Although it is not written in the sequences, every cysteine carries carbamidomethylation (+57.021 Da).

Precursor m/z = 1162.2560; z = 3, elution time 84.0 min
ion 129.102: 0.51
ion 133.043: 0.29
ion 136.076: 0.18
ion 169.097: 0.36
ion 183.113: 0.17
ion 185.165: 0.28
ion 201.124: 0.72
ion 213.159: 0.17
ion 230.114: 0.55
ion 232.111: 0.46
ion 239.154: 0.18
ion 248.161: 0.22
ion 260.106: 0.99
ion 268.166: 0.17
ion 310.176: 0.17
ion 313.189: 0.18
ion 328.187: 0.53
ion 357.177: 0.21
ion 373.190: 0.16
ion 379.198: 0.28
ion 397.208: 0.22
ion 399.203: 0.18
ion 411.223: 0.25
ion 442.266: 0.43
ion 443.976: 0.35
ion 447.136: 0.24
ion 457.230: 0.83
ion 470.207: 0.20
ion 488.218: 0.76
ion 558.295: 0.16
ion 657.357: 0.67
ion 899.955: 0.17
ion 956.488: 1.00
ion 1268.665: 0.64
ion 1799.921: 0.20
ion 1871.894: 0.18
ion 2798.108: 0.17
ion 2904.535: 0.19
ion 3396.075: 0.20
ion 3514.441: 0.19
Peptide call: EVVCVITQVLVSEDDPAFTNPSKPIGMFYTK - good, 90%
Modified residues: only the fixed ones; Mass error: +4.5 ppm; Bond coverage: 8 of 30; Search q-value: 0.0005; From protein: Carbamate kinase (HMPREF9195_01152, A0AA87TGI9); Position in protein: 106-136; Observed mass: 3483.746 Da
Ions assigned:
mz,ion
129.102,y1-18
133.043,imm C(cam)
136.076,imm Y
201.124,a2
248.161,y2
268.166,PIG internal
310.176,b3-18
313.189,PSK internal
328.187,b3
373.190,CVI internal
399.203,PIGM internal
411.223,y3
442.266,VITQ internal
447.136,SEDD internal
470.207,b4-18
488.218,b4
558.295,y4
899.955,y16(2+)
956.488,y8
1268.665,y11

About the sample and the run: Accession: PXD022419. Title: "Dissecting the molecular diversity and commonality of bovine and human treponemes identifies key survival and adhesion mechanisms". The sample: material: cell pellet. The protease here was trypsin. The instrument in this experiment was Q Exactive.